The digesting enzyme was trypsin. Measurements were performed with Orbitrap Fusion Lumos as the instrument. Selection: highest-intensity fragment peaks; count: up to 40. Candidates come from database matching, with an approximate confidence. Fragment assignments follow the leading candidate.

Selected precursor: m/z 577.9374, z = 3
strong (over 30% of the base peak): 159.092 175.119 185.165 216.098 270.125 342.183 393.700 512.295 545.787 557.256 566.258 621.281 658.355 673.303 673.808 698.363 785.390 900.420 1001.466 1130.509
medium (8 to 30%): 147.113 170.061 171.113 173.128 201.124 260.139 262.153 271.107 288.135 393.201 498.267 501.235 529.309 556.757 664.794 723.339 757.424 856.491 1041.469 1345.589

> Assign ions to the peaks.
175.12 [y1], 262.15 [y2], 512.30 [y4], 698.36 [y6], 785.39 [y7], 393.20 [y7²⁺], 900.42 [y8], 1001.47 [y9], 501.24 [y9²⁺], 1130.51 [y10], 1345.59 [y12], 673.30 [y12²⁺], 288.14 [b2], 556.76 [y10-H2O²⁺], 664.79 [y12-NH3²⁺], 270.13 [b2-H2O], 260.14 [a2], 173.13 [internal TV-CO], 201.12 [internal TV], 216.10 [internal SQ], 159.09 [imm W], 673.81 [y12²⁺+i]

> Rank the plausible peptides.
WTVSQETDSGEHLSR - 0.99

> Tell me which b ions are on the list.
b2.